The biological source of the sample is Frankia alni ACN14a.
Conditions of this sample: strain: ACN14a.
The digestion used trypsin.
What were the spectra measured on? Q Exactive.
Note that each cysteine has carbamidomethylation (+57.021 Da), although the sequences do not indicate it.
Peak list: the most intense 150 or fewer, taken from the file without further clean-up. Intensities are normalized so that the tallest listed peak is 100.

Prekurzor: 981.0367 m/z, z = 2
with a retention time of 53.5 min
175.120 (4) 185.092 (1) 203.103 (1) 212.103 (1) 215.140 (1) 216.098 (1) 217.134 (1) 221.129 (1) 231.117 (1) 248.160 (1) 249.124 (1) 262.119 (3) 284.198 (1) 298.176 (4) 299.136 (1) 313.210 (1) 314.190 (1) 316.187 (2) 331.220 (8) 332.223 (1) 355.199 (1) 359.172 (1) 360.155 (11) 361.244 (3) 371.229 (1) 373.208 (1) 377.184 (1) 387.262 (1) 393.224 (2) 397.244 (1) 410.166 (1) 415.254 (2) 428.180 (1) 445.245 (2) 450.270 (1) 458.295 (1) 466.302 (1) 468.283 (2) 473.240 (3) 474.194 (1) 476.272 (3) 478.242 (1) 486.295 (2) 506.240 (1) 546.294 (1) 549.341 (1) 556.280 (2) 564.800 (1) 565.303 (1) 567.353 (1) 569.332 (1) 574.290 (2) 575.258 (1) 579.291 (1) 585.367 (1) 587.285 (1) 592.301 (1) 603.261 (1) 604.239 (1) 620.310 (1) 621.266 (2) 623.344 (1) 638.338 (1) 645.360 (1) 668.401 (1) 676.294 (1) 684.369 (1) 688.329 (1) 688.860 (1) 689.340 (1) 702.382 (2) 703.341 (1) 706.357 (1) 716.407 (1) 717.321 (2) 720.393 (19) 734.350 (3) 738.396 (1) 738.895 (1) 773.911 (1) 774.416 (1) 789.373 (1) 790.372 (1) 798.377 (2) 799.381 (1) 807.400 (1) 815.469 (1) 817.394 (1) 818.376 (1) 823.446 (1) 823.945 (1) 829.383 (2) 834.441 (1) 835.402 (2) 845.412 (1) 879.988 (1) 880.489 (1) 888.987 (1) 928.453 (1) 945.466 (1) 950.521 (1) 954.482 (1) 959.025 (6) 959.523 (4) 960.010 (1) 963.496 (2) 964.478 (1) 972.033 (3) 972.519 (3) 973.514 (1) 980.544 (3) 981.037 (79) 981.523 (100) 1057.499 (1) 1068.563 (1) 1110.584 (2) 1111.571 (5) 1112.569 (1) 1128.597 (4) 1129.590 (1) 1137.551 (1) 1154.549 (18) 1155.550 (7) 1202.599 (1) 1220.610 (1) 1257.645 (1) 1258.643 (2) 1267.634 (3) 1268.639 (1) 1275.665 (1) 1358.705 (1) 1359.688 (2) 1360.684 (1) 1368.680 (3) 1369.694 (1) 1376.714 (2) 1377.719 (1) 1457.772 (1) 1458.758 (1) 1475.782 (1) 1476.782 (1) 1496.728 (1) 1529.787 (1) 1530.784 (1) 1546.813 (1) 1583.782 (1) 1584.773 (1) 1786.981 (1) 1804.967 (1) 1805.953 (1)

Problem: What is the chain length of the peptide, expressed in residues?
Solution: 19 residues in total.

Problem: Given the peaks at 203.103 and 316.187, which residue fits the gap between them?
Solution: gap=113.084; residue=leucine or isoleucine (L/I); residue mass=113.084

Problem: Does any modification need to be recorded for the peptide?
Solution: None to report.

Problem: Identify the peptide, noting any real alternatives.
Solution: TTIVAVTFPGGVIMAGDRR (confidence 99%)

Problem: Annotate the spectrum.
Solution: 175.120 -> y1, 185.092 -> b2-H2O, 203.103 -> b2, 212.103 -> internal PGG, 284.198 -> internal IVA, 298.176 -> b3-H2O, 313.210 -> y2-H2O, 314.190 -> y2-NH3, 316.187 -> b3, 331.220 -> y2, 332.223 -> y2+i, 359.172 -> internal FPGG, 371.229 -> internal VAVT, 387.262 -> a4, 397.244 -> b4-H2O, 415.254 -> b4, 445.245 -> internal VTFP, 458.295 -> a5, 468.283 -> b5-H2O, 486.295 -> b5, 564.800 -> y11²⁺, 565.303 -> y11²⁺+i, 567.353 -> b6-H2O, 585.367 -> b6, 638.338 -> y12²⁺, 668.401 -> b7-H2O, 688.329 -> y6-NH3, 688.860 -> y13²⁺, 738.396 -> y14²⁺, 738.895 -> y14²⁺+i, 773.911 -> y15²⁺, 774.416 -> y15²⁺+i, 815.469 -> b8-H2O, 823.446 -> y16²⁺, 823.945 -> y16²⁺+i, 879.988 -> y17²⁺, 880.489 -> y17²⁺+i, 972.033 -> parent-H2O²⁺, 972.519 -> parent-NH3²⁺, 981.037 -> parent²⁺, 1110.584 -> y11-H2O, 1111.571 -> y11-NH3, 1112.569 -> y11-NH3+i, 1128.597 -> y11, 1129.590 -> y11+i, 1257.645 -> y12-H2O, 1258.643 -> y12-NH3, 1275.665 -> y12, 1358.705 -> y13-H2O, 1359.688 -> y13-NH3, 1360.684 -> y13-NH3+i, 1376.714 -> y13, 1377.719 -> y13+i, 1457.772 -> y14-H2O, 1458.758 -> y14-NH3, 1475.782 -> y14, 1476.782 -> y14+i, 1529.787 -> y15-NH3, 1530.784 -> y15-NH3+i, 1546.813 -> y15

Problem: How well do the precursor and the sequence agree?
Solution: Against the calculated m/z of 981.0355, the error is +1.2 ppm.

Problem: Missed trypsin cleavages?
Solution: The peptide has 1, after R18.